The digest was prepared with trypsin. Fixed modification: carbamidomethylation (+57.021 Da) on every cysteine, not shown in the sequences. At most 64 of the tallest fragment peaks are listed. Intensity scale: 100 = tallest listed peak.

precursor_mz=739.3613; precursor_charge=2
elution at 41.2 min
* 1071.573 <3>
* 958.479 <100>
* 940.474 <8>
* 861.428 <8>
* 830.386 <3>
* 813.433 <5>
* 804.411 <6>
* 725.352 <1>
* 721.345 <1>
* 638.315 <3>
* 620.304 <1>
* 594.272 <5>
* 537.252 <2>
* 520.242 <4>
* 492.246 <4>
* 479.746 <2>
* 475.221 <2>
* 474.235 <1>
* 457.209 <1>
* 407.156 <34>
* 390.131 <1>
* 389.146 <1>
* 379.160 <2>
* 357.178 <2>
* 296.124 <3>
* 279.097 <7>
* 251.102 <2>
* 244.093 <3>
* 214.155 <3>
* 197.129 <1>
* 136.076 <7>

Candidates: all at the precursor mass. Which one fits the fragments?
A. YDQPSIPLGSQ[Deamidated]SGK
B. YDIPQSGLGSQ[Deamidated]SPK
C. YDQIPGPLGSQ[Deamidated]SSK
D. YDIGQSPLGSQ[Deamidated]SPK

YDQIPGPLGSQ[Deamidated]SSK, candidate C. b and y ions that find a matching peak: 3 for A, 2 for B, 10 for C and 1 for D.

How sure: 0.95
Fragment matches:
- 136.076: Y immonium
- 244.093: int(DQ)
- 251.102: a2
- 279.097: b2
- 357.178: int(DQI)
- 379.160: a3
- 389.146: b3-H2O
- 390.131: b3-NH3
- 407.156: b3
- 479.746: y10++
- 492.246: a4
- 520.242: b4
- 537.252: y5
- 594.272: y6
- 804.411: y8
- 861.428: y9
- 940.474: y10-H2O
- 958.479: y10
- 1071.573: y11